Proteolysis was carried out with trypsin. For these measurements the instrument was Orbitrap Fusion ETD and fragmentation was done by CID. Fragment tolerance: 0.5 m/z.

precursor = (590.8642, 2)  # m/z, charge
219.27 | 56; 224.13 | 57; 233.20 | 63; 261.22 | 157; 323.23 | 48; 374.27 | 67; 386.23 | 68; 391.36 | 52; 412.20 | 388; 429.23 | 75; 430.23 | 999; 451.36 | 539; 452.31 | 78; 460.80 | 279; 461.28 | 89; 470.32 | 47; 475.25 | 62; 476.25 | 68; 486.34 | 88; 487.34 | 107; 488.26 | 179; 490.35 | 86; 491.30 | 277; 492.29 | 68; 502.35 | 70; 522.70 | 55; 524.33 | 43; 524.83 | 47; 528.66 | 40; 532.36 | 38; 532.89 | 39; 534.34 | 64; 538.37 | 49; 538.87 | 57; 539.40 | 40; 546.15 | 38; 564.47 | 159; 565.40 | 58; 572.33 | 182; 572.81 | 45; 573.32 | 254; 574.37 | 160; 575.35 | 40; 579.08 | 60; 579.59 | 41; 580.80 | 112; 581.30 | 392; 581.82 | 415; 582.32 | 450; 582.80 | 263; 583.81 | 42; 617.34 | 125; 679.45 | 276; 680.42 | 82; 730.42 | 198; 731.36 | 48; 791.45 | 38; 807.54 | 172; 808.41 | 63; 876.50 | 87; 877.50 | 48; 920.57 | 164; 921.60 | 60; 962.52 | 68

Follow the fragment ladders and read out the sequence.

The precursor, m/z 590.8642 with charge state 2+, has neutral mass 1179.714 Da.

From a start of water plus a proton (19.018), the y ions read from the C-terminal end:
y1 451.36: +432.34 = K(+304.21)
y2 564.47: +113.11 = L/I
y3 679.45: +114.98 = D
y4 807.54: +128.09 = Q
y5 920.57: +113.03 = L/I
Difference between MH+ and the last y ion: 260.15 = a gap, perhaps E + M, or F + L/I, or L/I + M(+15.99), or P + Y

From a start of one proton (1.007), the b ions read from the N-terminal end:
b2 261.22: +260.21 = a gap, perhaps E + M, or F + L/I, or L/I + M(+15.99), or P + Y
b3 374.27: +113.05 = L/I
b4 502.35: +128.08 = Q
b5 617.34: +114.99 = D
b6 730.42: +113.08 = L/I
Going from the last b ion to the whole peptide (MH+ minus water): 432.29 = K(+304.21)

From these steps alone: [gap 260.21]LQDLK[iTRAQ8plex]. Mass does not tell L from I, so L stands for either.

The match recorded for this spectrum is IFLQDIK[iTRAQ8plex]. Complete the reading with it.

- IF: calculated 260.152, observed 260.21
The whole peptide comes to 1179.717 Da, against 1179.714 measured.

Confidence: 99%
Assignments:
233.20	a2
261.22	b2
374.27	b3
451.36	y1
452.31	y1 13C
460.80	y5(2+)
502.35	b4
534.34	y6(2+)
564.47	y2
565.40	y2 13C
582.32	precursor-18(2+)
617.34	b5
679.45	y3
680.42	y3 13C
730.42	b6
731.36	b6 13C
807.54	y4
808.41	y4 13C
920.57	y5
921.60	y5 13C